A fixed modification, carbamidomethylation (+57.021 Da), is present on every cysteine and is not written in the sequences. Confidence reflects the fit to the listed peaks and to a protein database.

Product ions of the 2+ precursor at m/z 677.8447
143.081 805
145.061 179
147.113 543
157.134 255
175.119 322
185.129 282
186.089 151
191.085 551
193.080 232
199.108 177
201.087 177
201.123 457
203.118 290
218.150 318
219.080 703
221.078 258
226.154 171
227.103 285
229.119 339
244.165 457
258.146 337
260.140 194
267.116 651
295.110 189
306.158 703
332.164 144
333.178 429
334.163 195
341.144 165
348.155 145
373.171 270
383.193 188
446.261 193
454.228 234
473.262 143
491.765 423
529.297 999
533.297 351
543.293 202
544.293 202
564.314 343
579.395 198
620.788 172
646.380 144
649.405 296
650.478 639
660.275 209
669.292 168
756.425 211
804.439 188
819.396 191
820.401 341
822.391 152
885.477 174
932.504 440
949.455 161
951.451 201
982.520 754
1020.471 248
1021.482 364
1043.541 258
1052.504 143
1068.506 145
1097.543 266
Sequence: SGLDPENLPVADK (confidence 0.99)
Mods: none
Formula: C58H95N15O22
Calculated mass: 1353.6776 Da
Precursor error: -2.0 ppm
Matched intensity: 26%
Bonds covered: 8 of 12
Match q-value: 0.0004
Measured neutral mass: 1353.675 Da
Specificity: one end was not made by the enzyme
Peak identities:
b(2) 145.061
y(1) 147.113
b(3) 258.146
y(3) 333.178
internal PEN 341.144
b(4) 373.171
internal GLDP 383.193
internal PENL 454.228
y(9)++ 491.765
y(5) 529.297
y(7) 756.425
y(8) 885.477
y(9) 982.520
y(10) 1097.543

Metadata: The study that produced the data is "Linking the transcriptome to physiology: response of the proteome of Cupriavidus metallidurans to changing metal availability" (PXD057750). The sample was sourced from Cupriavidus metallidurans CH34. Conditions of this sample: medium: Tris-buffered mineral salt medium with sodium gluconate. The digestion used trypsin. Mass spectrometer Orbitrap Exploris 480, fragmentation HCD.